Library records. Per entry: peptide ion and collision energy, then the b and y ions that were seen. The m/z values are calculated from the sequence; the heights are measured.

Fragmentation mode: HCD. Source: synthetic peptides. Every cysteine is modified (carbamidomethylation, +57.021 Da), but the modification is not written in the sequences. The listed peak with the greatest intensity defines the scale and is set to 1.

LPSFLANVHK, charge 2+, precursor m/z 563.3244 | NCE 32
147.113=0.15 <y1>
211.144=0.28 <b2>
284.172=0.17 <y2>
298.176=0.07 <b3>
383.240=0.03 <y3>
414.740=0.04 <y7^2>
445.245=0.09 <b4>
458.256=0.06 <y8^2>
490.272=0.04 <b9^2>
497.283=0.07 <y4>
506.782=1.00 <y9^2>
558.329=0.02 <b5>
568.320=0.27 <y5>
681.404=0.23 <y6>
743.409=0.03 <b7>
828.473=0.27 <y7>
915.505=0.56 <y8>
1012.557=0.15 <y9>

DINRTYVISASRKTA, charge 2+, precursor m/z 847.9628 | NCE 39
191.103=0.19 <y2>
229.118=0.32 <b2>
319.198=0.16 <y3>
343.161=0.12 <b3>
499.262=0.25 <b4>
600.310=0.10 <b5>
633.368=0.12 <y6>
676.886=0.12 <y12^2>
688.868=0.11 <b12^2>
720.400=0.50 <y7>
752.915=0.28 <b13^2>
763.373=0.16 <b6>
790.449=1.00 <y14^2>
803.439=0.11 <b14^2>
833.484=0.52 <y8>
862.442=0.34 <b7>
932.552=0.38 <y9>
975.526=0.29 <b8>
1062.558=0.12 <b9>
1095.616=0.35 <y10>
1133.595=0.10 <b10>
1196.663=0.33 <y11>
1220.627=0.12 <b11>

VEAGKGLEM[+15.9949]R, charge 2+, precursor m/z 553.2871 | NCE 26
175.119=0.04 <y1>
229.118=0.28 <b2>
300.155=0.10 <b3>
322.154=0.19 <y2>
357.177=0.05 <b4>
375.202=0.04 <y6^2>
403.713=0.10 <y7^2>
439.232=1.00 <y8^2>
451.197=0.05 <y3>
485.272=0.08 <b5>
503.753=0.29 <y9^2>
542.293=0.03 <b6>
564.281=0.03 <y4>
621.302=0.46 <y5>
655.377=0.02 <b7>
749.397=0.07 <y6>
784.420=0.12 <b8>
806.419=0.16 <y7>
877.456=0.29 <y8>
1006.499=0.02 <y9>

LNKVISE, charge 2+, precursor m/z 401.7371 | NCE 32
148.060=0.94 <y1>
228.134=0.12 <b2>
235.092=1.00 <y2>
348.177=0.07 <y3>
356.229=0.20 <b3>
447.245=0.05 <y4>
455.298=0.95 <b4>
568.382=0.09 <b5>
575.340=0.35 <y5>
689.383=0.36 <y6>

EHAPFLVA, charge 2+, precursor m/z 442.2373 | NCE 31
189.123=0.33 <y2>
267.109=0.38 <b2>
338.146=1.00 <b3>
582.267=0.66 <b5>
695.351=0.80 <b6>

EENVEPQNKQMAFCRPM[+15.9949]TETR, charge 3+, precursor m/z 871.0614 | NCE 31
175.119=0.11 <y1>
259.092=0.18 <b2>
276.167=0.33 <y2>
373.135=0.41 <b3>
472.204=0.15 <b4>
601.246=0.06 <b5>
607.276=0.03 <y9^2>
642.795=0.05 <y10^2>
708.315=0.17 <y11^2>
750.345=0.05 <y6>
772.344=0.11 <y12^2>
773.354=0.05 <b13^2>
836.392=0.09 <y13^2>
893.413=0.14 <y14^2>
931.420=0.03 <b15^2>
940.401=0.03 <b8>
957.443=0.05 <y15^2>
1005.969=1.00 <y16^2>
1070.490=0.30 <y17^2>
1120.024=0.06 <y18^2>
1177.046=0.05 <y19^2>

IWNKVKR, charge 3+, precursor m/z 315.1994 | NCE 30
175.119=1.00 <y1>
265.692=0.08 <y4^2>
300.171=0.02 <b2>
303.214=0.34 <y2>
322.714=0.42 <y5^2>
402.282=0.70 <y3>
415.753=0.44 <y6^2>
530.377=0.61 <y4>
644.420=0.64 <y5>

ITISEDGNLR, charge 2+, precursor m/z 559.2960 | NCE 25
175.119=0.02 <y1>
215.139=0.62 <b2>
288.203=0.01 <y2>
328.223=0.02 <b3>
395.688=0.02 <y7^2>
415.255=0.05 <b4>
452.230=0.30 <y8^2>
459.267=0.12 <y4>
502.754=0.09 <y9^2>
544.298=0.01 <b5>
574.294=0.20 <y5>
659.325=0.01 <b6>
703.337=0.26 <y6>
790.369=1.00 <y7>
903.453=0.78 <y8>
1004.501=0.21 <y9>

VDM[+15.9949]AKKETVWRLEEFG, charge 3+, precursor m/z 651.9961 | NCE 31
215.103=0.12 <b2>
223.108=0.81 <y2>
352.150=0.03 <y3>
362.138=0.08 <b3>
409.707=0.03 <b7^2>
433.175=0.03 <b4>
460.231=0.05 <b8^2>
509.766=0.04 <b9^2>
680.856=0.07 <b11^2>
689.365=0.03 <b6>
697.359=0.03 <y11^2>
737.398=0.03 <b12^2>
750.378=0.08 <y6>
761.407=0.04 <y12^2>
796.925=0.04 <y13^2>
801.919=0.20 <b13^2>
818.408=0.04 <b7>
866.440=1.00 <b14^2>
870.443=0.10 <y14^2>
919.455=0.10 <b8>
927.956=0.14 <y15^2>
936.457=0.27 <y7>
939.975=0.05 <b15^2>
1018.524=0.02 <b9>
1035.526=0.06 <y8>
1136.573=0.05 <y9>
1265.616=0.03 <y10>
1393.711=0.01 <y11>

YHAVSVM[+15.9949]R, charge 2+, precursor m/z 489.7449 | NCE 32
175.119=0.11 <y1>
301.130=1.00 <b2>
372.167=0.24 <b3>
408.213=0.43 <y7^2>
471.235=0.04 <b4>
508.255=0.12 <y4>
607.323=0.23 <y5>
678.360=0.60 <y6>

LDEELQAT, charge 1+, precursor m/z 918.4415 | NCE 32
120.066=0.09 <y1>
229.118=0.48 <b2>
319.161=0.12 <y3>
358.161=0.41 <b3>
487.203=1.00 <b4>
600.288=0.21 <b5>
728.346=0.09 <b6>
799.383=0.11 <b7>

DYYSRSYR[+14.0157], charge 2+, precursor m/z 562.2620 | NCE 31
189.135=0.05 <y1>
279.098=0.08 <b2>
341.685=0.01 <y5^2>
423.217=0.03 <y6^2>
439.230=0.03 <y3>
442.161=0.01 <b3>
504.749=1.00 <y7^2>
935.389=0.02 <b7>